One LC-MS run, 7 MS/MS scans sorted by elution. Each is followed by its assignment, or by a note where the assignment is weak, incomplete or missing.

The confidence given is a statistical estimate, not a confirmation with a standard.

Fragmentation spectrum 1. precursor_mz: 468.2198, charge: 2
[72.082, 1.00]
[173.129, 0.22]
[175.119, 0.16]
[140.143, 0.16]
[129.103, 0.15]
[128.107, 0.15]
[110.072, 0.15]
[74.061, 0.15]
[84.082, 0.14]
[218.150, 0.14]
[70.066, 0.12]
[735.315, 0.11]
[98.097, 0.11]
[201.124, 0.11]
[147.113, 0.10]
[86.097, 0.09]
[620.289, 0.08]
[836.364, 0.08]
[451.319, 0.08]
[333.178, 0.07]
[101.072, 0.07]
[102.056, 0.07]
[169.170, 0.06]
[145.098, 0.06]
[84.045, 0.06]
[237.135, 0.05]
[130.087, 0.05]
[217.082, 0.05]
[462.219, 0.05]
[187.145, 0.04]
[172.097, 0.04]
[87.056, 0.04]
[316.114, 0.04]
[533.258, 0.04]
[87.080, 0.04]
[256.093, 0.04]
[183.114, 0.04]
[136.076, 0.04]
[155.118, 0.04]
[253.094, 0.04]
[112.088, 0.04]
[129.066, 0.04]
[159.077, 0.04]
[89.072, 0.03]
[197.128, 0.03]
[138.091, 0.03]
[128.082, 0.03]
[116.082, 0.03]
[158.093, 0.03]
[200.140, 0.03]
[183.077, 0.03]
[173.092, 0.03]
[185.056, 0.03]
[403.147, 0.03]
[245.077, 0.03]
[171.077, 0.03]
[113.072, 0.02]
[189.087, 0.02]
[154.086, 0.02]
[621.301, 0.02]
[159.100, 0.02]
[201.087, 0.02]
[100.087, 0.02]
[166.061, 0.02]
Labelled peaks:
- Imm-V, 72.082
- Imm-T, 74.061
- Imm-E-H2O, 84.045
- Imm-K-NH3, 84.082
- Imm-E, 102.056
- y1-H2O, 129.103
- y1-NH3, 130.087
- y1, 147.113
- internal-SA, 159.077
- internal-AE-CO, 173.092
- a2, 173.129
- internal-AE-H2O, 183.077
- b2-H2O, 183.114
- internal-TD-CO, 189.087
- y2-H2O, 200.140
- internal-AE, 201.087
- b2, 201.124
- internal-TD, 217.082
- y2, 218.150
- internal-ED, 245.077
- internal-AED, 316.114
- y3, 333.178
- internal-DSAE, 403.147
- y4, 462.219
- y5, 533.258
- y6, 620.289
- y7, 735.315
- y8, 836.364
Match: VTDSAEDAK [confident]
Mods: none
Elemental formula: C37H62N10O18
Calculated monoisotopic mass: 934.4244 Da
Share of listed intensity explained: 59%
Backbone bonds with an ion: 8 of 8
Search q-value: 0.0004

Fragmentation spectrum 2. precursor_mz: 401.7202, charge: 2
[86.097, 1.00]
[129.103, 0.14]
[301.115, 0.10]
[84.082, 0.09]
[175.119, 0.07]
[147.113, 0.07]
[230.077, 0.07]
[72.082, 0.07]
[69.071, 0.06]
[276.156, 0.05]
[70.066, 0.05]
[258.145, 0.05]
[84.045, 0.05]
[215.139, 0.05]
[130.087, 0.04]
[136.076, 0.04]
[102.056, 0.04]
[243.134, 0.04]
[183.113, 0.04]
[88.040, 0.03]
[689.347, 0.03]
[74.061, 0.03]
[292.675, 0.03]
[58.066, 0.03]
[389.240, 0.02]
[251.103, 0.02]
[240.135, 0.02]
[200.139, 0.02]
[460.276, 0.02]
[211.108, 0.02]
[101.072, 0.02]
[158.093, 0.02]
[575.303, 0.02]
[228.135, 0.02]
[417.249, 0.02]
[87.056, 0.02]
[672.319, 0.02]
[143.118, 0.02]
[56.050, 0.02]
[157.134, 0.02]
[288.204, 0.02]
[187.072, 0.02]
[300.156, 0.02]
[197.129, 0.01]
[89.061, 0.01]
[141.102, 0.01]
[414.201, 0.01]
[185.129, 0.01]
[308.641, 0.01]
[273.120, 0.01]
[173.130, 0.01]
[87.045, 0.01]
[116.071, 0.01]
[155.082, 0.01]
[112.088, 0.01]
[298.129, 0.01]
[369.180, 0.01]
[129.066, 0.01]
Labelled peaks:
- Imm-E-H2O, 84.045
- Imm-K-NH3, 84.082
- Imm-L/I, 86.097
- Imm-N, 87.056
- Imm-D, 88.040
- Imm-E, 102.056
- y1-H2O, 129.103
- y1-NH3, 130.087
- y1, 147.113
- internal-AI-CO, 157.134
- internal-AI, 185.129
- internal-DA, 187.072
- a2, 200.139
- b2-NH3, 211.108
- internal-IE-CO, 215.139
- b2, 228.135
- internal-ND, 230.077
- internal-IE, 243.134
- y2-H2O, 258.145
- y2, 276.156
- internal-DAI, 300.156
- internal-NDA, 301.115
- y3, 389.240
- b4, 414.201
- y4, 460.276
- y5, 575.303
- y6-NH3, 672.319
- y6, 689.347
Match: INDAIEK [confident]
Mods: none
Elemental formula: C34H59N9O13
Calculated monoisotopic mass: 801.4232 Da
Share of listed intensity explained: 74%
Backbone bonds with an ion: 6 of 6
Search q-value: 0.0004

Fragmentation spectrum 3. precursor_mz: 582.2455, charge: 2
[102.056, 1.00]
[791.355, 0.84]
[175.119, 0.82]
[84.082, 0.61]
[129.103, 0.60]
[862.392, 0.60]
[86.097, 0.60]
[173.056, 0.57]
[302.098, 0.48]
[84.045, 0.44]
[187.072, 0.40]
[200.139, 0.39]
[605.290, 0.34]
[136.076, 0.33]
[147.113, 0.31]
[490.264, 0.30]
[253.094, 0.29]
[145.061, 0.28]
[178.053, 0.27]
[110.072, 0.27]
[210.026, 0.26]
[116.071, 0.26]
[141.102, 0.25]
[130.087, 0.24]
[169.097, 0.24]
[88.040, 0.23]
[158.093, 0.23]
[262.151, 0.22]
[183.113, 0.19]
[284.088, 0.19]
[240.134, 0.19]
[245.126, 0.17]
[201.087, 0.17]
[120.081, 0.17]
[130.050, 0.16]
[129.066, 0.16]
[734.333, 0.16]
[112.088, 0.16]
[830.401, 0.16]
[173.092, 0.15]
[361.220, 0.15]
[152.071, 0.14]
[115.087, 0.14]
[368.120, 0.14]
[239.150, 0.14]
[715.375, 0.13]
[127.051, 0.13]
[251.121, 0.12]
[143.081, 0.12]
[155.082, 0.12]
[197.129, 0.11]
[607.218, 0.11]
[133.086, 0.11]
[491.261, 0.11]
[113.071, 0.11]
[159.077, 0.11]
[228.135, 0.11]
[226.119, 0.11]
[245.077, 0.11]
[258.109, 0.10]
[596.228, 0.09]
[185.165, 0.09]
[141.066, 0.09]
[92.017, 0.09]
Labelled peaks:
- Imm-E-H2O, 84.045
- a1, 88.040
- Imm-E, 102.056
- Imm-R-NH3, 112.088
- a2, 145.061
- y1-NH3, 158.093
- b2, 173.056
- y1, 175.119
- y2-NH3, 245.126
- internal-GEA, 258.109
- y2, 262.151
- b3-H2O, 284.088
- b3, 302.098
- y3, 361.220
- y4, 490.264
- y5, 605.290
- y6, 734.333
- y7, 791.355
- y8, 862.392
Match: DGEAGEDEVSR [confident]
Mods: none
Elemental formula: C44H70N14O23
Calculated monoisotopic mass: 1162.4738 Da
Share of listed intensity explained: 44%
Backbone bonds with an ion: 9 of 10
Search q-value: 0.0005

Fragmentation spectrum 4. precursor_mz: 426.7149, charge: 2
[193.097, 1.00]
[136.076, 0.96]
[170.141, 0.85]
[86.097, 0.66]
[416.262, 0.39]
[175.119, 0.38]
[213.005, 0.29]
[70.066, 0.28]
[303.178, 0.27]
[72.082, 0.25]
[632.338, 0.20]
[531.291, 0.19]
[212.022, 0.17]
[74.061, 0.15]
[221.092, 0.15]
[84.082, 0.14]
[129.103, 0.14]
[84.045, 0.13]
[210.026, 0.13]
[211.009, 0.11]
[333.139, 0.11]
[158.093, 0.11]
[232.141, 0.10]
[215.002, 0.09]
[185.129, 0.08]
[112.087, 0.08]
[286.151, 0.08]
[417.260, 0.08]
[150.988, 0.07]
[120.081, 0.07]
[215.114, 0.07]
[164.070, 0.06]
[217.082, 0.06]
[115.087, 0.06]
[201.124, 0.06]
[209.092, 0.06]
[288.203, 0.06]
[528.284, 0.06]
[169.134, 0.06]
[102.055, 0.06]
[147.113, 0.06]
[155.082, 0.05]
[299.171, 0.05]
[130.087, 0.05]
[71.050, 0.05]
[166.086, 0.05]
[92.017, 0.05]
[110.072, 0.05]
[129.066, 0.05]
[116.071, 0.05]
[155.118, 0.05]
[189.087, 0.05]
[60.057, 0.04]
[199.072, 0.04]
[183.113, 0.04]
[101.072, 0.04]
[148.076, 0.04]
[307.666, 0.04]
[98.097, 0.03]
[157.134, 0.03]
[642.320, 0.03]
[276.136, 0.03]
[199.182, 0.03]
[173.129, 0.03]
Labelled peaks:
- Imm-T, 74.061
- Imm-L/I, 86.097
- internal-AG-CO, 101.072
- Imm-R-NH3, 112.087
- internal-AG, 129.066
- Imm-Y, 136.076
- internal-LA-CO, 157.134
- y1-NH3, 158.093
- y1, 175.119
- internal-LA, 185.129
- internal-TD-CO, 189.087
- a2, 193.097
- internal-TD-H2O, 199.072
- y2-NH3, 215.114
- internal-TD, 217.082
- b2, 221.092
- y2, 232.141
- y3-NH3, 286.151
- y3, 303.178
- y6-H2O++, 307.666
- y4, 416.262
- y5, 531.291
- y6, 632.338
Match: GYTDLAGR [leaning]; or GYTDIAGR [doubtful]
The sequence fits with Ile and with Leu.

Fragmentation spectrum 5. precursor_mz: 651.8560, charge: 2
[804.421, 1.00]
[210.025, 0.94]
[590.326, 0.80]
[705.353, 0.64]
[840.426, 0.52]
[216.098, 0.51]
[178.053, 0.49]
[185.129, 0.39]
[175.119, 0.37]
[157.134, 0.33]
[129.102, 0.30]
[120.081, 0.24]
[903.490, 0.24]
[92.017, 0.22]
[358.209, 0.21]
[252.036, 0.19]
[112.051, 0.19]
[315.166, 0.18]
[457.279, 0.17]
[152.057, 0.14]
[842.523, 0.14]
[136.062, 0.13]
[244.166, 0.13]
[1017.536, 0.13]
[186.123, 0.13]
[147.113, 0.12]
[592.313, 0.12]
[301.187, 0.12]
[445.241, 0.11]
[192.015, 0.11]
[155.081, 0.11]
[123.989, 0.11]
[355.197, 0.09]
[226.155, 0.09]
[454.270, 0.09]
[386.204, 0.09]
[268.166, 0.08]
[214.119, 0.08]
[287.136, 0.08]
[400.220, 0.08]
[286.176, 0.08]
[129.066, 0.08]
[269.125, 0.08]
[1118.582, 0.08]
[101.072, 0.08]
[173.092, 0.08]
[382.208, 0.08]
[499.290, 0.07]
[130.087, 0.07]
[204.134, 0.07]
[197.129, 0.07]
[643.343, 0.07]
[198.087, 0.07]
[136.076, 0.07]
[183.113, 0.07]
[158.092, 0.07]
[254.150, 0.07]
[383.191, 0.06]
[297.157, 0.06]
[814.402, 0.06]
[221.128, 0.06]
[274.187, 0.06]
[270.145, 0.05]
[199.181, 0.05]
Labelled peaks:
- internal-AT-H2O, 155.081
- a2, 157.134
- y1-NH3, 158.092
- internal-AT, 173.092
- y1, 175.119
- b2, 185.129
- internal-NV-CO, 186.123
- internal-TN-H2O, 198.087
- internal-NV, 214.119
- internal-TN, 216.098
- b3-H2O, 268.166
- internal-ATN-H2O, 269.125
- y2, 274.187
- b3, 286.176
- internal-ATN, 287.136
- internal-TNV-H2O, 297.157
- internal-TNV, 315.166
- y3-NH3, 358.209
- b4-H2O, 382.208
- b4-NH3, 383.191
- internal-ATNV, 386.204
- b4, 400.220
- b5, 499.290
- y6, 590.326
- p-NH3++, 643.343
- y7, 705.353
- y8, 804.421
- y9, 903.490
- y10, 1017.536
- y11, 1118.582
Match: LATNVVDGSATVR [confident]
Mods: none
Elemental formula: C54H95N17O20
Calculated monoisotopic mass: 1301.6939 Da
Share of listed intensity explained: 53%
Backbone bonds with an ion: 8 of 12
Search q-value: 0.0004

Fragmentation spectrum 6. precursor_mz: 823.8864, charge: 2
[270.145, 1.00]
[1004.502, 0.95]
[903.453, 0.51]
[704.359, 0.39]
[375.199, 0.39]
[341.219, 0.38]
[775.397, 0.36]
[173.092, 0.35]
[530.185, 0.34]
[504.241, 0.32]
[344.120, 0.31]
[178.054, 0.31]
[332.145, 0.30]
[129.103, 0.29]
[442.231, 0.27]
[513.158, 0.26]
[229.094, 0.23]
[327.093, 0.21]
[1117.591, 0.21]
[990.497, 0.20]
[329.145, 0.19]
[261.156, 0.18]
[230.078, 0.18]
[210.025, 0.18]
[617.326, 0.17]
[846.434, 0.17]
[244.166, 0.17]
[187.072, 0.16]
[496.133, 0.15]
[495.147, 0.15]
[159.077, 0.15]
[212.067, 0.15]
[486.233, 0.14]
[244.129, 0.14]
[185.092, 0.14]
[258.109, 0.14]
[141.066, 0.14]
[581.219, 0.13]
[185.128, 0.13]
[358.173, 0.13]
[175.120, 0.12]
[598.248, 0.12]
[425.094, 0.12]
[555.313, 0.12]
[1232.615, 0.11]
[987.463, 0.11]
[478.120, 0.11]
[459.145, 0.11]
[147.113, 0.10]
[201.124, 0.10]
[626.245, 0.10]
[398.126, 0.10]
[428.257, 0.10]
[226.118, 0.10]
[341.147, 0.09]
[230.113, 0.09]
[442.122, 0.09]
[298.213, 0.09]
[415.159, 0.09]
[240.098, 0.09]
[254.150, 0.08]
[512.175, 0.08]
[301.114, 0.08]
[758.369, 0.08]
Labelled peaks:
- y1-H2O, 129.103
- y1, 147.113
- a2, 159.077
- b2, 187.072
- internal-SL, 201.124
- internal-NN, 229.094
- internal-DN, 230.078
- internal-TGA, 230.113
- y2-NH3, 244.129
- y2, 261.156
- b3, 301.114
- internal-DNN, 344.120
- y3-NH3, 358.173
- y3, 375.199
- b4, 415.159
- internal-DNND, 459.145
- y4-H2O, 486.233
- y4, 504.241
- b5-H2O, 512.175
- b5-NH3, 513.158
- b5, 530.185
- y5, 617.326
- b6-NH3, 626.245
- y6, 704.359
- y7-NH3, 758.369
- y7, 775.397
- y8, 846.434
- y9, 903.453
- y10, 1004.502
- y11, 1117.591
- y12, 1232.615
Match: ADNNDITGAASLENNK [confident]
Mods: none
Elemental formula: C65H107N21O29
Calculated monoisotopic mass: 1645.7544 Da
Share of listed intensity explained: 53%
Backbone bonds with an ion: 14 of 15
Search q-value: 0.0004

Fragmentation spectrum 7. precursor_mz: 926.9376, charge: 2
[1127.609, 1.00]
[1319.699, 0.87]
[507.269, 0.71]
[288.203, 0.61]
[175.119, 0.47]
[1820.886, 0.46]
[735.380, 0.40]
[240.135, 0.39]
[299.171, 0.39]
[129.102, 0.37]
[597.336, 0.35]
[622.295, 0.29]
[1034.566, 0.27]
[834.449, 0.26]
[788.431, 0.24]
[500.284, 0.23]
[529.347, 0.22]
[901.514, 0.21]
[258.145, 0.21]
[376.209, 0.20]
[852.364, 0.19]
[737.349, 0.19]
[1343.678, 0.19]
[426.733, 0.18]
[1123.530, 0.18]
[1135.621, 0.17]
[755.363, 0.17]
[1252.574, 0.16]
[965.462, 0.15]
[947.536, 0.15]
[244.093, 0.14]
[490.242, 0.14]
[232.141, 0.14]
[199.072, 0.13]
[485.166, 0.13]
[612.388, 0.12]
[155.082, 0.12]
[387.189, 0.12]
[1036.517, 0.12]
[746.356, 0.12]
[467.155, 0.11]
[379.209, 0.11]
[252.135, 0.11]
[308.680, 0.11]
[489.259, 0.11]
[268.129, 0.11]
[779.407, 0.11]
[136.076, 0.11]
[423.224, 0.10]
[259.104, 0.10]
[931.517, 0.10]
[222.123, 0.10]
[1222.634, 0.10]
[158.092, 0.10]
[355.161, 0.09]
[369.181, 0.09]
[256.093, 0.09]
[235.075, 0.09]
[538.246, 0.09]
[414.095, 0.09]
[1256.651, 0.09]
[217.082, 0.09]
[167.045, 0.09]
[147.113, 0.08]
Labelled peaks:
- y1-NH3, 158.092
- y1, 175.119
- internal-LGS-H2O, 240.135
- internal-LGS, 258.145
- y2, 288.203
- internal-ELGS, 387.189
- y10-NH3++, 507.269
- y5, 529.347
- y14-NH3++, 737.349
- y8, 788.431
- y9, 901.514
- y11, 1127.609
- y12, 1256.651
- y13, 1343.678
Match: GAFSM[Oxidation]SEPELGSDVAAIR [fairly confident]
Mods: oxidation on M5
Elemental formula: C78H125N21O29S
Calculated monoisotopic mass: 1851.8673 Da
Share of listed intensity explained: 35%
Backbone bonds with an ion: 8 of 17
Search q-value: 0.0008

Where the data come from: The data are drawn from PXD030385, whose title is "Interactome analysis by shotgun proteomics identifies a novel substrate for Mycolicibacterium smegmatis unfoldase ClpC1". Sample source (organism): Mycolicibacterium smegmatis MC2 155. Sample details: strain: MC2155; treatment: anti-FLAG co-immunoprecipitation. Protein cleavage by trypsin. MS used: Q Exactive.